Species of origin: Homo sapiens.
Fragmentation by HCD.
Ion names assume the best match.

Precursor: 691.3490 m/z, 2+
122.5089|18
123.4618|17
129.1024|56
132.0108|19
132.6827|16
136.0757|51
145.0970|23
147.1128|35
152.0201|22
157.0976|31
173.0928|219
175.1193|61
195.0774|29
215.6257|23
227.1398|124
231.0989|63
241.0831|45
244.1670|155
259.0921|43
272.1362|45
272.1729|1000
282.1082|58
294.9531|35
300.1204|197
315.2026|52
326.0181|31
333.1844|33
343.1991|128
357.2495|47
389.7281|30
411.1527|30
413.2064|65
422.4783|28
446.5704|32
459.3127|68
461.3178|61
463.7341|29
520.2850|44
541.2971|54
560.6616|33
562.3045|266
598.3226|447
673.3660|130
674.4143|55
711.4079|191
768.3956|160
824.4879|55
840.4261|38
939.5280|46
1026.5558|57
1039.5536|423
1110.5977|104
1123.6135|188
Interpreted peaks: y(1) +K = 147.1128; y(2) +P = 244.1670; y(3) +A = 315.2026; y(5) +PE = 541.2971; y(6) +G = 598.3226; y(7) +I = 711.4079; y(8) +L = 824.4879; y(9) +D = 939.5280; y(10) +S = 1026.5558; y(11) +P = 1123.6135; y(11)²⁺ = 562.3045; b(2) +EE = 259.0921; y(1)-H2O = 129.1024; y(2)-NH3 = 227.1398; b(2)-H2O = 241.0831; a(2) = 231.0989; int PSD-H2O = 282.1082; int PSD = 300.1204; int PSDL = 413.2064
Putative peptide: EEPSDLIGPEAPK - 0.99
Modified residues: none
Precursor error: +4.5 ppm
Share of listed intensity explained: 41%
Backbone bonds with an ion: 10 of 12
Source protein: NF-kappa-B-activating protein (NKAP, Q8N5F7)
Position in protein: 285-297
Protein's organism: Homo sapiens
Order not shown by the fragments: P9-E10